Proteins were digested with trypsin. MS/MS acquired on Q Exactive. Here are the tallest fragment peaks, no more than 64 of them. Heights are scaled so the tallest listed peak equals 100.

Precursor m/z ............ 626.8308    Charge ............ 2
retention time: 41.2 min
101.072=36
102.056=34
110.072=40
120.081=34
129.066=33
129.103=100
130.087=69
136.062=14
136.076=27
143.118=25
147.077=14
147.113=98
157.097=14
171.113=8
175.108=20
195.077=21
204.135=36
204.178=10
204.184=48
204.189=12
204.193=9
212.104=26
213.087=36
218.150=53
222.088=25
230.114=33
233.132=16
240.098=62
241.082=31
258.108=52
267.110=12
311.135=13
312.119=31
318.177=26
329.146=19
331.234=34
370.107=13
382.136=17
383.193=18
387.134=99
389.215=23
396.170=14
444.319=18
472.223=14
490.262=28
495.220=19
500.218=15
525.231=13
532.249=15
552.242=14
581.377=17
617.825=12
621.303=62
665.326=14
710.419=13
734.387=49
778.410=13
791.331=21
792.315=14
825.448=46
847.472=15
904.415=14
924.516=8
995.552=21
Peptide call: QEAVDEHILAK, 0.99
Modifications: none
Error: +0.9 ppm
Bonds covered: 9 of 10
What each peak is:
y1 147.113
y2 218.150
y3 331.234
y4 444.319
y5 581.377
y6 710.419
y7 825.448
y8 924.516
y9 995.552
b2 258.108
b3 329.146
y1-H2O 129.103
y1-NH3 130.087
b2-H2O 240.098
b2-NH3 241.082
b3-H2O 311.135
b3-NH3 312.119
b5-H2O 525.231
b7-H2O 791.331
b7-NH3 792.315
b7-H2O++ 396.170
b8-H2O 904.415
a1 101.072
a2 230.114
p-H2O++ 617.825
int AV-CO 143.118
int AV 171.113
int EH 267.110
int DEH 382.136
int DEHI 495.220
E immonium 102.056
H immonium 110.072